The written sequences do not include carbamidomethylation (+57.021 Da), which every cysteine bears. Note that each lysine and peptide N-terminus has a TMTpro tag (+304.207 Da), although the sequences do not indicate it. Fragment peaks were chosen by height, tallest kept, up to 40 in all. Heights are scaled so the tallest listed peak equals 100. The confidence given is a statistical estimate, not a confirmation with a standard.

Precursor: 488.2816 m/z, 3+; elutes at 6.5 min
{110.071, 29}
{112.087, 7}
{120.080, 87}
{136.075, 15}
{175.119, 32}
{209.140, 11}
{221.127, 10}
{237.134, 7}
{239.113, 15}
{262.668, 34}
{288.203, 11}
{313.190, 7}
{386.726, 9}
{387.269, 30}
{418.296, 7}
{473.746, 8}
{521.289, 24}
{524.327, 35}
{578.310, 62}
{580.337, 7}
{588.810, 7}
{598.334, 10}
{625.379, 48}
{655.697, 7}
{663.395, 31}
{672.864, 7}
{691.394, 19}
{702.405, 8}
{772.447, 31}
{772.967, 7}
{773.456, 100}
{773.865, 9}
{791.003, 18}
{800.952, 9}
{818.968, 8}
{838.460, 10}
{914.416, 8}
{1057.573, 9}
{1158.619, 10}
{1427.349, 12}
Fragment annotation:
110.071 Imm-H
112.087 Imm-R-NH3
120.080 Imm-F
175.119 y1
209.140 internal-HV-CO
237.134 internal-HV
239.113 internal-TH
262.668 y4^2+
288.203 y2
313.190 y5^2+
386.726 y6^2+
387.269 y3
521.289 b2
524.327 y4
578.310 b3
625.379 y5
663.395 a4
691.394 b4
772.447 y6
838.460 b5
1057.573 y9
Plausible peptides:
  TDGLFTHVLR	99%
PTMs: only the fixed ones
Mass error: -2.4 ppm
Bonds covered: 9 of 9
Organism: Homo sapiens
Measured neutral mass: 1461.823 Da
Specificity: one end was not made by the enzyme
Stretches of unproven order: none

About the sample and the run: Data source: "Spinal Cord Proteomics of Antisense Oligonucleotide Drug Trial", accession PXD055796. This sample is of Homo sapiens origin. Sample details: run type: fraction series; material: spinal cord tissue; extract: high-pH reversed-phase peptide fraction; fraction: 05. Enzymatic digestion was performed using trypsin. Instrument: Orbitrap Astral; fragmentation: HCD.